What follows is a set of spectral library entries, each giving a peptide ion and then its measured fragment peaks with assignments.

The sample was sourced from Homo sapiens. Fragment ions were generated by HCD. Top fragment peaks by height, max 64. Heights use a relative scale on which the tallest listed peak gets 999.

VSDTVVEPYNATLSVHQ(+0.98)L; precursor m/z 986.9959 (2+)
187.108;54 [b2]|199.144;68 [int VV]|199.180;55|201.123;82 [int TV]|217.082;43 [int DT]|229.118;45 [int VE]|244.093;48|284.124;41 [b3-H2O]|286.103;142 [int SDT-H2O]|298.139;79 [int DTV-H2O]
300.192;47 [int TVV]|302.135;91 [b3]|304.114;136 [int SDT]|316.149;55 [int DTV]|328.186;39 [int VVE]|341.218;44|357.176;43|385.171;503 [b4-H2O]|398.203;194 [y3]|403.182;467 [b4]
415.217;53 [int DTVV]|429.234;65 [int TVVE]|439.218;46|456.244;72|457.230;78|458.225;37|466.230;58|474.254;198 [a5]|484.239;370 [b5-H2O]|497.272;39 [y4]
502.250;409 [b5]|514.215;60|532.224;45|583.308;102 [b6-H2O]|584.304;225 [y5]|601.319;104 [b6]|613.281;180|622.316;54 [y11++]|631.293;141|660.335;50 [int PYNATL]
697.399;75|712.336;64|730.360;96 [b7]|798.436;89 [y7]|810.419;43|828.421;49|846.435;44|869.469;65 [y8]|983.504;176|1112.536;157
1146.573;55 [y10]|1190.639;166|1211.598;42|1225.614;48 [y11-H2O]|1226.631;58|1241.567;45|1243.631;999 [y11]|1340.637;49|1354.660;150 [y12-H2O]|1372.675;384 [y12]
1471.742;374 [y13]|1472.742;402 [y13 isotope]|1570.818;55 [y14]|1571.808;57 [y14 isotope]
Posterior probability: 99%